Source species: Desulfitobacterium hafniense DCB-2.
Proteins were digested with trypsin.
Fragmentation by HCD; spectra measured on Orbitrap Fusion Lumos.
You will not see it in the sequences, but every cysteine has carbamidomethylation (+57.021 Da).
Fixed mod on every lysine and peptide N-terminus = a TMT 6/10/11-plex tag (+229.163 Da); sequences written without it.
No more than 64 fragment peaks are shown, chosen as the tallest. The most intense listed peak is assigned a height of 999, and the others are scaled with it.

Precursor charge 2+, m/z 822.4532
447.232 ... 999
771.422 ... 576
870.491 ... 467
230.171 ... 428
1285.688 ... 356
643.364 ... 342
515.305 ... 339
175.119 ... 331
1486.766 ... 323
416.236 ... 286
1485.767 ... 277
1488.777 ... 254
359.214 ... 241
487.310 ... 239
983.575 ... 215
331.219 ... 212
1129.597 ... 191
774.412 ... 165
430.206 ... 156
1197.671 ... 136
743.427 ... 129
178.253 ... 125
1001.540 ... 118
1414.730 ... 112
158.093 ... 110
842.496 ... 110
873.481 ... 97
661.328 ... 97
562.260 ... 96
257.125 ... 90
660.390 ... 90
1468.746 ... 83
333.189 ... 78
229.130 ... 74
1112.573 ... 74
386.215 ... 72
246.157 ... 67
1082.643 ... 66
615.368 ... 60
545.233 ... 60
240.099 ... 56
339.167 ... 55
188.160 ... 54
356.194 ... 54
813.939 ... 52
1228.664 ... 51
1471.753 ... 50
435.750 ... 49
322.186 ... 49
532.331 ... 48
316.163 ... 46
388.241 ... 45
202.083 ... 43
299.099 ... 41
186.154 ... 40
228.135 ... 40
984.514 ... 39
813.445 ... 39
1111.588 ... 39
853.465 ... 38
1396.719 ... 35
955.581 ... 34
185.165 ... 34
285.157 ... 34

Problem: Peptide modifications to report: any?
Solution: No, none to report.

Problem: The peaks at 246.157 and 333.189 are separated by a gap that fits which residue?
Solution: Between the peaks lies a gap of 87.032, matching serine (S), for which the residue mass is 87.032.

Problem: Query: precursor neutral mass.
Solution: 1642.892 Da, found by subtracting 1.00728 from the m/z and multiplying the difference by 2.

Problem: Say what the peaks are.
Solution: {"175.12": "y1 +R", "246.16": "y2 +A", "333.19": "y3 +S", "447.23": "y4 +N", "562.26": "y5 +D", "661.33": "y6 +V", "774.41": "y7 +I", "873.48": "y8 +V", "1001.54": "y9 +Q", "1129.60": "y10 +Q", "1228.66": "y11 +V", "1285.69": "y12 +G", "359.21": "b1 +E", "416.24": "b2 +G", "515.31": "b3 +V", "643.36": "b4 +Q", "771.42": "b5 +Q", "870.49": "b6 +V", "983.58": "b7 +I", "1082.64": "b8 +V", "1197.67": "b9 +D", "158.09": "y1-17", "229.13": "y2-17", "316.16": "y3-17", "430.21": "y4-17", "545.23": "y5-17", "984.51": "y9-17", "1111.59": "y10-18", "1112.57": "y10-17", "853.47": "b6-17", "331.22": "a1", "388.24": "a2", "487.31": "a3", "615.37": "a4", "743.43": "a5", "842.50": "a6", "955.58": "a7", "813.45": "precursor-18^2+", "813.94": "precursor-17^2+", "202.08": "internal NS", "228.14": "internal VQ", "257.13": "internal QQ", "285.16": "internal GVQ", "356.19": "internal VQQ", "230.17": "whole tag"}

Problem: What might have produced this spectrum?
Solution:
* EGVQQVIVDNSAR: 0.99

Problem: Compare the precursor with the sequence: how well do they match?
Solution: The mass error is +4.7 ppm, as the calculated m/z is 822.4493.

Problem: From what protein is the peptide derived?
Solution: Penicillin-binding protein 2 (Dhaf_4348, B8FVF1), residues 235 to 247.